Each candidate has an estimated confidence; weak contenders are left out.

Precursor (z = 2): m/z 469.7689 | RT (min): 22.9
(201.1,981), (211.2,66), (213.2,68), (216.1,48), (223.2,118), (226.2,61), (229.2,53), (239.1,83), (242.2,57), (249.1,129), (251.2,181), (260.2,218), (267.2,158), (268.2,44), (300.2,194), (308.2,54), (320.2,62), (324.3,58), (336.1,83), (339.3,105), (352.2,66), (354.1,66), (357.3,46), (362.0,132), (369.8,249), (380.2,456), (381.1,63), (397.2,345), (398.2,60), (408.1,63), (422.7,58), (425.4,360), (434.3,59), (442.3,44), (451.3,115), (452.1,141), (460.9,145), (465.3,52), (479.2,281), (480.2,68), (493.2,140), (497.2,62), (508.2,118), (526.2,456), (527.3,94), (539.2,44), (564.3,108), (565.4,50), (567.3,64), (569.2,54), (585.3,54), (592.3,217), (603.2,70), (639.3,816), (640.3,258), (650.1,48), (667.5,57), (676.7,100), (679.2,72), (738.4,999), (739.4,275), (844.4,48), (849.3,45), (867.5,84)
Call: AEVLEHIK
P(correct): 0.99
Runners-up: none
PTMs: none | Chemical formula: C42H71N11O13 | Theoretical neutral mass: 937.5233 Da | Precursor error: -0.0 ppm | Explained intensity: 63% | Bonds covered: 6 of 7 | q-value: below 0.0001 | Organism: Bacillus subtilis | Measured neutral mass: 937.523 Da | Order not fixed by the main ion series: I7-K8
Fragment matches:
(201.1,981) b2, (211.2,66) unassigned, (213.2,68) unassigned, (216.1,48) unassigned, (223.2,118) unassigned, (226.2,61) unassigned, (229.2,53) unassigned, (239.1,83) unassigned, (242.2,57) y2-H2O, (249.1,129) unassigned, (251.2,181) unassigned, (260.2,218) y2, (267.2,158) unassigned, (268.2,44) unassigned, (300.2,194) b3, (308.2,54) unassigned, (320.2,62) y5 2+, (324.3,58) unassigned, (336.1,83) unassigned, (339.3,105) unassigned, (352.2,66) unassigned, (354.1,66) unassigned, (357.3,46) unassigned, (362.0,132) unassigned, (369.8,249) y6 2+, (380.2,456) y3-NH3, (381.1,63) y3-NH3 13C, (397.2,345) y3, (398.2,60) y3 13C, (408.1,63) unassigned, (422.7,58) unassigned, (425.4,360) y7-H2O 2+, (434.3,59) y7 2+, (442.3,44) unassigned, (451.3,115) unassigned, (452.1,141) unassigned, (460.9,145) p-H2O 2+, (465.3,52) unassigned, (479.2,281) unassigned, (480.2,68) unassigned, (493.2,140) unassigned, (497.2,62) unassigned, (508.2,118) y4-H2O, (526.2,456) y4, (527.3,94) y4 13C, (539.2,44) unassigned, (564.3,108) unassigned, (565.4,50) unassigned, (567.3,64) unassigned, (569.2,54) unassigned, (585.3,54) unassigned, (592.3,217) unassigned, (603.2,70) unassigned, (639.3,816) y5, (640.3,258) y5 13C, (650.1,48) unassigned, (667.5,57) unassigned, (676.7,100) unassigned, (679.2,72) unassigned, (738.4,999) y6, (739.4,275) y6 13C, (844.4,48) unassigned, (849.3,45) unassigned, (867.5,84) y7

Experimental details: The sample originates from Bacillus subtilis subsp. subtilis NCIB 3610 = ATCC 6051 = DSM 10. Conditions of this sample: strain: NCIB 3610; material: pellicle biofilm cells; time: 32 h. Peptides were generated by digestion with trypsin. For these spectra the fragmentation method was HCD. Fragments were measured at unit resolution, so match them within 0.5 m/z.